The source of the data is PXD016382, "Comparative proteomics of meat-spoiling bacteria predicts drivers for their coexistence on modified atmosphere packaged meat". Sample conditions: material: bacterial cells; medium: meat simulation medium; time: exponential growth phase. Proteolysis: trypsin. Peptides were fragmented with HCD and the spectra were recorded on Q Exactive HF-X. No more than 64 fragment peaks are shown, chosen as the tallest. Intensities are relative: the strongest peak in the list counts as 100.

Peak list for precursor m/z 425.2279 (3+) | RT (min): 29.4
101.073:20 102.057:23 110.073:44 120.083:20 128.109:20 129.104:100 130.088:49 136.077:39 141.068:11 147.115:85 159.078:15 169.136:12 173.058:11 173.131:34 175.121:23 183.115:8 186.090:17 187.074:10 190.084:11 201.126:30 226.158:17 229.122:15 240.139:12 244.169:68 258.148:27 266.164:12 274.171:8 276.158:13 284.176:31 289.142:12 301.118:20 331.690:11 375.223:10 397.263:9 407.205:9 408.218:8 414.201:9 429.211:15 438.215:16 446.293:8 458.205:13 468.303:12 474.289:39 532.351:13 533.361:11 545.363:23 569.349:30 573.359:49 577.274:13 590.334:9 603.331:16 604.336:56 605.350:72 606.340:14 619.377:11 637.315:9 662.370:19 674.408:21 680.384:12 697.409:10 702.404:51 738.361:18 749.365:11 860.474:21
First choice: IDGQYQTAIHK (confidence 99%)
Mods: none
Chemical formula: C56H88N16O18
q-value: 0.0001
Fragment annotation: 101.073 imm. Q | 110.073 imm. H | 129.104 y1-H2O | 130.088 y1-NH3 | 136.077 imm. Y | 147.115 y1 | 201.126 a2 | 229.122 b2 | 258.148 a3 | 266.164 y2-H2O | 284.176 y2 | 301.118 internal DGQ | 397.263 y3 | 414.201 b4 | 468.303 y4 | 569.349 y5 | 577.274 b5 | 680.384 y6-NH3 | 697.409 y6 | 860.474 y7